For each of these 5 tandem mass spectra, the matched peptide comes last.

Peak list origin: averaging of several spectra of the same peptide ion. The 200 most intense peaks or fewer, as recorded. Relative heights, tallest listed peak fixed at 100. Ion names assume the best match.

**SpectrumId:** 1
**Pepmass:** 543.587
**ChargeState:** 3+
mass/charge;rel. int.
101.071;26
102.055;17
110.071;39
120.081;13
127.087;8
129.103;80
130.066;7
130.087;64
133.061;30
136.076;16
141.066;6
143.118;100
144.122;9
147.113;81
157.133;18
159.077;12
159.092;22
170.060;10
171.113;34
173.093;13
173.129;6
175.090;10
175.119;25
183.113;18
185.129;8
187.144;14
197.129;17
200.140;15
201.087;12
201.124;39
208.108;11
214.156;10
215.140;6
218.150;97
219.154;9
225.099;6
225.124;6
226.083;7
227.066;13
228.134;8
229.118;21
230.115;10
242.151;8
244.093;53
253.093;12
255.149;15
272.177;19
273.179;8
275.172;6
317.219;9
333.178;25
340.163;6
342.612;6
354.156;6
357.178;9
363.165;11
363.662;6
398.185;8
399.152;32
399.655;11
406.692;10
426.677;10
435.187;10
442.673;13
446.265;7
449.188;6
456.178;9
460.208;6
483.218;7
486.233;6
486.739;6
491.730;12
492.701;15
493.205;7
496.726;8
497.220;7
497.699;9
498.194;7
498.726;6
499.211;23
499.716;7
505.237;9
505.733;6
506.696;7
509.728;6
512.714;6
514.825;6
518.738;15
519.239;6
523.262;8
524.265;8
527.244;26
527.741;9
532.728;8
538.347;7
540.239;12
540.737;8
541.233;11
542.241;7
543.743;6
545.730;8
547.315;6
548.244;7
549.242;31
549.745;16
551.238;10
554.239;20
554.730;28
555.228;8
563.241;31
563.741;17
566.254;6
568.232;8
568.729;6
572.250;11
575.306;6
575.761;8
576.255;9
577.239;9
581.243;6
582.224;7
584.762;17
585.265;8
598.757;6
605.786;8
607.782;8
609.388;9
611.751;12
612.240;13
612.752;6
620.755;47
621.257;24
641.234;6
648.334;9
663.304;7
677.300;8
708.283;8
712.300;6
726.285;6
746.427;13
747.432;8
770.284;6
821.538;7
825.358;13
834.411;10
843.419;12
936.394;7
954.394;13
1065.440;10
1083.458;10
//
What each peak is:
y1+: 147.113
y2+: 218.150
y3+: 317.219
y4+: 446.265
y5+: 575.306
b2+: 229.118
y1-H2O+: 129.103
y1-NH3+: 130.087
y2-H2O+: 200.140
a1+: 102.055
a2+: 201.124
imm H: 110.071
y2+ 13C: 219.154
Interpretation: (+58.01)-AVEALDHC(+58.01)VEEVAK
Probability: 90%
Alternative assignments: none in contention

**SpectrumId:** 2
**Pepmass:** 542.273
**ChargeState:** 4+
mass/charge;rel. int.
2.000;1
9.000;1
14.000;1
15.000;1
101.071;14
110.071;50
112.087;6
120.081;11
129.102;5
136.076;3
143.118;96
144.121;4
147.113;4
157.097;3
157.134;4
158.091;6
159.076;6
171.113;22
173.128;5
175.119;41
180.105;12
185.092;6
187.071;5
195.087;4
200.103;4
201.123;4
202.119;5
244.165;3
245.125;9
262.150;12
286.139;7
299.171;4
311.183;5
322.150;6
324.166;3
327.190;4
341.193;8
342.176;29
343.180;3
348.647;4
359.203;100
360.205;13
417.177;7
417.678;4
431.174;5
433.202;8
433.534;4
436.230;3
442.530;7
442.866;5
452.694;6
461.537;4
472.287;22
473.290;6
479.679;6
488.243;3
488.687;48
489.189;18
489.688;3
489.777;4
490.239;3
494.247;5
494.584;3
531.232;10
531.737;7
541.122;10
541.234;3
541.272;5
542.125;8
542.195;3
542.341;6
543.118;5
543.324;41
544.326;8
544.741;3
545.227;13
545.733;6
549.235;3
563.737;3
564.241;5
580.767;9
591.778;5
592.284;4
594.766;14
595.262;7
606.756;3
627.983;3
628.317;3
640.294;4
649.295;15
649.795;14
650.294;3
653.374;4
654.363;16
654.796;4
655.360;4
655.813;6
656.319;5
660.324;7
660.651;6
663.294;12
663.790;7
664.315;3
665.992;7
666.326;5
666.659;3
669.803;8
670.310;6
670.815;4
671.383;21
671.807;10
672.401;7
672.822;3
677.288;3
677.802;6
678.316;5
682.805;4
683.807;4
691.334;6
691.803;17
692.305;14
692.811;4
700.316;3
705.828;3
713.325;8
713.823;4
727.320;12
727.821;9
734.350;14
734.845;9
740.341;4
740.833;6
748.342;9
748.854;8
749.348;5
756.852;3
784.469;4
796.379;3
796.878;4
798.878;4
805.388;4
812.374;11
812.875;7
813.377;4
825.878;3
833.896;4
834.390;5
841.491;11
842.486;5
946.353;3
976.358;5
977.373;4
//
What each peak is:
y1+: 175.119
y2+: 262.150
y3+: 359.203
y3++: 180.105
y4+: 472.287
y6+: 671.383
y7+: 784.469
y8+: 841.491
y9++: 489.777
y12++: 653.374
y14++: 805.388
y18+++: 665.992
b2+: 171.113
b3+: 286.139
b8++: 431.174
b9+: 976.358
b9++: 488.687
b10++: 545.227
b11++: 594.766
b12++: 663.294
b12+++: 442.530
b13++: 691.803
b13+++: 461.537
b14++: 748.342
b15++: 812.374
y1-NH3+: 158.091
y2-NH3+: 245.125
y3-H2O+: 341.193
y3-NH3+: 342.176
y6-NH3+: 654.363
y6-H2O++: 327.190
y14-H2O++: 796.379
y14-NH3++: 796.878
b9-H2O++: 479.679
b13-H2O++: 682.805
a2+: 143.118
PS-CO internal: 157.097
AS internal: 159.076
SI-CO internal: 173.128
PS internal: 185.092
DA internal: 187.071
HG internal: 195.087
QA internal: 200.103
SI internal: 201.123
GLQ internal: 299.171
HGLQ internal: 436.230
imm Q: 101.071
imm H: 110.071
imm R-NH3: 112.087
a2+ 13C: 144.121
y3-NH3+ 13C: 343.180
y3+ 13C: 360.205
b12+++ 13C: 442.866
y4+ 13C: 473.290
b9++ 13C: 489.189
b9++ 13C2: 489.688
b10++ 13C: 545.733
b11++ 13C: 595.262
y6-NH3+ 13C: 655.360
b12++ 13C: 663.790
y18+++ 13C: 666.326
y18+++ 13C2: 666.659
b13++ 13C: 692.305
b13++ 13C2: 692.811
b14++ 13C: 748.854
b14++ 13C2: 749.348
b15++ 13C: 812.875
b15++ 13C2: 813.377
y8+ 13C: 842.486
b9+ 13C: 977.373
Interpretation: GLDASIEHDIVHGLQALPSR + a potassium ion in place of a proton (+37.956 Da) (site open)
Probability: 99%
Alternative assignments: none in contention

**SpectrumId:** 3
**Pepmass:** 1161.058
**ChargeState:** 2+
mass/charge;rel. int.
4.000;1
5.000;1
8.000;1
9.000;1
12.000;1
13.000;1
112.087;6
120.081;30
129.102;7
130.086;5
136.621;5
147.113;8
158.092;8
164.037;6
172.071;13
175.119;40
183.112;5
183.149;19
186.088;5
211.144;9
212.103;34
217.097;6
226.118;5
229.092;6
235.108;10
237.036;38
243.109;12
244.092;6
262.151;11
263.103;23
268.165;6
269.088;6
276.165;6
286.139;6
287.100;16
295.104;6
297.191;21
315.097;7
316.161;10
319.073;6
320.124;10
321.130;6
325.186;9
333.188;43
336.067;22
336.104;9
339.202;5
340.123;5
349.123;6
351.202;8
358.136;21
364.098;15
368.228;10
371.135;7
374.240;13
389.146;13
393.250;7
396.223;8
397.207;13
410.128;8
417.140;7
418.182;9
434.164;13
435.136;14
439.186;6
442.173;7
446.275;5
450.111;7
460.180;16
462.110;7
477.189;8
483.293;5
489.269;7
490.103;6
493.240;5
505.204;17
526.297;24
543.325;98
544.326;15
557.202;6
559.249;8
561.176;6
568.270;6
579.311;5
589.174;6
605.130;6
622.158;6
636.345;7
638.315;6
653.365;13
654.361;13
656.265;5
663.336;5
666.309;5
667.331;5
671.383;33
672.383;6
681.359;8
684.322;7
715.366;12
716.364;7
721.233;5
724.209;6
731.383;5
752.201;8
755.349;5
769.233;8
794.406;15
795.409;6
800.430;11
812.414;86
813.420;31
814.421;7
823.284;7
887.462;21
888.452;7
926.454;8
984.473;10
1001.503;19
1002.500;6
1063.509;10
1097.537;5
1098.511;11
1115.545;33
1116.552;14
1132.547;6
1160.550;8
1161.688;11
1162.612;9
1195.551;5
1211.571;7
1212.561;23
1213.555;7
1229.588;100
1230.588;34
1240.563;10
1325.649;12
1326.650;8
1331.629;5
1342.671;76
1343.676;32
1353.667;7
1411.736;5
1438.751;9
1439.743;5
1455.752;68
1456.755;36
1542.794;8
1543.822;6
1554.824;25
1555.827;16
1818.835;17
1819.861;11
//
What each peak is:
y1+: 147.113
y4+: 374.240
y5+: 489.269
y7+: 715.366
y8+: 812.414
y9+: 926.454
y10+: 1063.509
y22++: 1132.547
b3+: 212.103
b4+: 325.186
b5+: 396.223
b7+: 568.270
b8+: 681.359
b15++: 755.349
y1-H2O+: 129.102
y1-NH3+: 130.086
y8-H2O+: 794.406
b6-H2O+: 493.240
a4+: 297.191
a5+: 368.228
a8+: 653.365
y7+ 13C: 716.364
y8-H2O+ 13C: 795.409
y8+ 13C: 813.420
y8+ 13C2: 814.421
Interpretation: GGPLADGIVITPS(+79.96)HNPPEDGGIK
Probability: 90%
Alternative assignments: none in contention

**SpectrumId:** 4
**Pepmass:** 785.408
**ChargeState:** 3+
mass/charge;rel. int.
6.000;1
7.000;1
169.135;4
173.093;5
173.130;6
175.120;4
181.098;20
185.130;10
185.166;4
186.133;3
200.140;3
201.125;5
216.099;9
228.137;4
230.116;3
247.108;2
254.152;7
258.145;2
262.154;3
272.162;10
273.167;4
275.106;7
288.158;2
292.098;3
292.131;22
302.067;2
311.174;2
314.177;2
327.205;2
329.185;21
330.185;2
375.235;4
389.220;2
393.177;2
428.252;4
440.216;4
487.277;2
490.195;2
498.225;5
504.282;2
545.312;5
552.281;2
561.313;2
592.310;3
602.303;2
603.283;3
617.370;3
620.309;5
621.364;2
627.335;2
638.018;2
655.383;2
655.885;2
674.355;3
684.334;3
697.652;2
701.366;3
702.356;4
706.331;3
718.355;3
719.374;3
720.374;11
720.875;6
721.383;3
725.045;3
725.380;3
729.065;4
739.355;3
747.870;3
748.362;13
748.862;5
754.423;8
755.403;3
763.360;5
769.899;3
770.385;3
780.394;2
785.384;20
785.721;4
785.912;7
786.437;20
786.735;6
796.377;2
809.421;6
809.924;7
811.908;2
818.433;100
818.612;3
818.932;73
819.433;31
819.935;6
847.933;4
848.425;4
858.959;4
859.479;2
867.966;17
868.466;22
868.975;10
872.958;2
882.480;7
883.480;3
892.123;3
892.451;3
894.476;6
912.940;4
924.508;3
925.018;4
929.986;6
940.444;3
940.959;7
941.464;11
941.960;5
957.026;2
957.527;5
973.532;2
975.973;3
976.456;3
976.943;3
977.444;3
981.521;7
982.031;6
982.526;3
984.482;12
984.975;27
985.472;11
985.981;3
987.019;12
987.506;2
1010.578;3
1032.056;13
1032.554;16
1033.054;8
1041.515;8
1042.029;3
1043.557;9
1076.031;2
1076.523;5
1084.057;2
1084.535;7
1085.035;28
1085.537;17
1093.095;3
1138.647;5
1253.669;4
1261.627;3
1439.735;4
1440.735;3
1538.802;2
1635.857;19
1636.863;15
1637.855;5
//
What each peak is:
y1+: 175.120
y2+: 262.154
y3+: 375.235
y4+: 504.282
y5+: 617.370
y6+: 754.423
y7+: 882.480
y8+: 1010.578
y9+: 1138.647
y10+: 1253.669
y10++: 627.335
y12+: 1439.735
y12++: 720.374
y13+: 1538.802
y13++: 769.899
y14+: 1635.857
y14++: 818.433
y15++: 867.966
y16++: 924.508
y17++: 981.521
y18++: 1032.056
b2+: 292.131
b3+: 393.177
b5+: 620.309
b6+: 719.374
y9-NH3++: 561.313
y14-H2O++: 809.421
y15-H2O++: 858.959
b2-NH3+: 275.106
b4-NH3+: 490.195
b5-H2O+: 602.303
b5-NH3+: 603.283
b6-H2O+: 701.366
b6-NH3+: 702.356
b10-NH3+: 1084.535
a5+: 592.310
LS-CO internal: 173.130
NL-CO internal: 200.140
LS internal: 201.125
TN internal: 216.099
NL internal: 228.137
QT internal: 230.116
PVG internal: 254.152
TNL-H2O internal: 311.174
NLV internal: 327.205
TNL internal: 329.185
TNLV internal: 428.252
PVGED internal: 498.225
TNL internal 13C: 330.185
y12++ 13C: 720.875
y12++ 13C2: 721.383
y14-H2O++ 13C: 809.924
y14++ 13C: 818.932
y14++ 13C2: 819.433
y14++ 13C3: 819.935
y15++ 13C: 868.466
y15++ 13C2: 868.975
y7+ 13C: 883.480
y16++ 13C: 925.018
y17++ 13C: 982.031
y17++ 13C2: 982.526
y18++ 13C: 1032.554
y18++ 13C2: 1033.054
y12+ 13C: 1440.735
y14+ 13C: 1636.863
y14+ 13C2: 1637.855
Interpretation: YQTNLVPVGEDQKQHLELSR
Probability: 99%
Alternative assignments: none in contention

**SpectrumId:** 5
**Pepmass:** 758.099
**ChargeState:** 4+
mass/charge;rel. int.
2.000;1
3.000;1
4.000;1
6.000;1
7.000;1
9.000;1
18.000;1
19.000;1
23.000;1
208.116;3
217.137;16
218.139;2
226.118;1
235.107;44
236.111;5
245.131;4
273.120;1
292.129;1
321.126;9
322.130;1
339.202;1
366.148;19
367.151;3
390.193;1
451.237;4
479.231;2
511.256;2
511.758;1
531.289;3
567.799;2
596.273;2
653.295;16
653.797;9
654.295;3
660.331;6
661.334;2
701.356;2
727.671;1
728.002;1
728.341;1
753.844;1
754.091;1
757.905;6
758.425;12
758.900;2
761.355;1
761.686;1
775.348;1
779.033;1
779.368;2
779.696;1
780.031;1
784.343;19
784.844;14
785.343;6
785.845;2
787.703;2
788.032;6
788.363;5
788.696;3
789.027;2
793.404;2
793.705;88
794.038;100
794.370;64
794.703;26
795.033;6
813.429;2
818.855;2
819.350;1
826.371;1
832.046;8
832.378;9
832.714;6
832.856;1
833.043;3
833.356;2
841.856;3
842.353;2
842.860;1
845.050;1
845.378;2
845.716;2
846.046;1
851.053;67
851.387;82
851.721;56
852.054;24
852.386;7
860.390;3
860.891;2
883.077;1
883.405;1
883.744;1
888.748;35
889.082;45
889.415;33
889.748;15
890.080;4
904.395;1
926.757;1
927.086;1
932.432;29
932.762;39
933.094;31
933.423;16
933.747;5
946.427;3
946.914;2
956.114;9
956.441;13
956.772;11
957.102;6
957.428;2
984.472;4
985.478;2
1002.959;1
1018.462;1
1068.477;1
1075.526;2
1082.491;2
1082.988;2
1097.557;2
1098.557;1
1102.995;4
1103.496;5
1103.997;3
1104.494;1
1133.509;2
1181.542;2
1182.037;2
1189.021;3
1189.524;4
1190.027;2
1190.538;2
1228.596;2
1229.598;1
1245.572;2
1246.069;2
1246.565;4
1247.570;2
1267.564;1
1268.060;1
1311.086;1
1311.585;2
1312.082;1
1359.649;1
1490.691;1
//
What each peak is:
y5+: 531.289
y6+: 660.331
y8+: 904.395
y10++: 596.273
y11++: 653.295
y13++: 784.343
y14++: 841.856
y19+++: 727.671
y20+++: 761.355
y21+++: 793.705
y22+++: 832.046
y23+++: 851.053
y24+++: 888.748
y25+++: 932.432
y26+++: 956.114
b2+: 235.107
b3+: 366.148
b4+: 479.231
y2-NH3+: 273.120
y14-H2O++: 832.856
y17-NH3++: 1018.462
y19-NH3++: 1082.491
y21-NH3++: 1181.542
y23-NH3++: 1267.564
a4+: 451.237
precursor-NH3++++: 753.844
MI-CO internal: 217.137
MI internal: 245.131
MI-CO internal 13C: 218.139
b2+ 13C: 236.111
b3+ 13C: 367.151
y11++ 13C: 653.797
y11++ 13C2: 654.295
y6+ 13C: 661.334
y19+++ 13C: 728.002
y19+++ 13C2: 728.341
precursor-NH3++++ 13C: 754.091
y20+++ 13C: 761.686
y13++ 13C: 784.844
y13++ 13C2: 785.343
y13++ 13C3: 785.845
y21+++ 13C: 794.038
y21+++ 13C2: 794.370
y21+++ 13C3: 794.703
y22+++ 13C: 832.378
y22+++ 13C2: 832.714
y22+++ 13C3: 833.043
y14-H2O++ 13C: 833.356
y14++ 13C: 842.353
y14++ 13C2: 842.860
y23+++ 13C: 851.387
y23+++ 13C2: 851.721
y23+++ 13C3: 852.054
y24+++ 13C: 889.082
y24+++ 13C2: 889.415
y24+++ 13C3: 889.748
y25+++ 13C: 932.762
y25+++ 13C2: 933.094
y25+++ 13C3: 933.423
y26+++ 13C: 956.441
y26+++ 13C2: 956.772
y26+++ 13C3: 957.102
y19-NH3++ 13C: 1082.988
y21-NH3++ 13C: 1182.037
y23-NH3++ 13C: 1268.060
Interpretation: YAMIGDPTGALTRN(+0.98)FDNMREDEGLADR
Probability: 98%
Alternative assignments: none in contention

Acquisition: The sample material stems from Escherichia coli. Fragmentation mode: HCD.